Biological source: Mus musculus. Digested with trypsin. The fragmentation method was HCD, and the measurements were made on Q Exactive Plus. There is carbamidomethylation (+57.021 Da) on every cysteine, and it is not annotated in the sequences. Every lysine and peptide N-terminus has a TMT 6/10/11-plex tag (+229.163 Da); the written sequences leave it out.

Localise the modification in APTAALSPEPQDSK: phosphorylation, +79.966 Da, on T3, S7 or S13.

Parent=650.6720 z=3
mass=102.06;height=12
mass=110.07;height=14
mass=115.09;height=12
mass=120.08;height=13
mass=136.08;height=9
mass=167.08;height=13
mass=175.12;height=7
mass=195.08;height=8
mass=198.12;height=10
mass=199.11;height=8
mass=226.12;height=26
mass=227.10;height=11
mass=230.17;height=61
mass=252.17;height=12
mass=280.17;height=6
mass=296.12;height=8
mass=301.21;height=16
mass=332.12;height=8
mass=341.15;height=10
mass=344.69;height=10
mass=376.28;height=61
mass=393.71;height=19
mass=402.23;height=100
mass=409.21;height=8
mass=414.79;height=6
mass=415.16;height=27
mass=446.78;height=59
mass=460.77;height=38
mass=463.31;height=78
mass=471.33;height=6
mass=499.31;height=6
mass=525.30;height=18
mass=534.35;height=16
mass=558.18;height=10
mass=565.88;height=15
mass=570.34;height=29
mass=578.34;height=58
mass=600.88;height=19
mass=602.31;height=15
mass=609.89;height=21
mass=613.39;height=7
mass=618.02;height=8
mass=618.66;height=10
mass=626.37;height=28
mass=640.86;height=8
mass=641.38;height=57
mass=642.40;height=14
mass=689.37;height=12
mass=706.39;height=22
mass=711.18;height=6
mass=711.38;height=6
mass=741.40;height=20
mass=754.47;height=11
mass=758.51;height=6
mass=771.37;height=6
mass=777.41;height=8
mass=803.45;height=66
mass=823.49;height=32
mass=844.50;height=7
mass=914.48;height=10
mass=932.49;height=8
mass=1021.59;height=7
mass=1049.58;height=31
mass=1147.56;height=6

The modification is placed on S7, which gives APTAALS[+79.9663]PEPQDSK. The signal assigned to b_4 at 570.34, b_5 at 641.38 and b_6 at 754.47 is compatible with S7 and not with T3. y_5(2+) at 402.23, y_2 at 463.31 and y_5 at 803.45: consistent with S7, not with S13.

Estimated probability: 99%
Explained peaks:
E immonium 102.06
internal PQ-CO 198.12
internal PT 199.11
internal PQ 226.12
internal PE 227.10
tag ion 230.17
b_1 301.21
internal PQD 341.15
y_4-H2O(2+) 344.69
y_1 376.28
y_5-NH3(2+) 393.71
y_5(2+) 402.23
y_2 463.31
b_3 499.31
b_4 570.34
y_3 578.34
a_5 613.39
b_5 641.38
y_4-NH3 689.37
y_4 706.39
b_6 754.47
y_5 803.45
b_7-H3PO4 823.49
y_6-H2O 914.48
y_6 932.49
b_9-H3PO4 1049.58
b_9 1147.56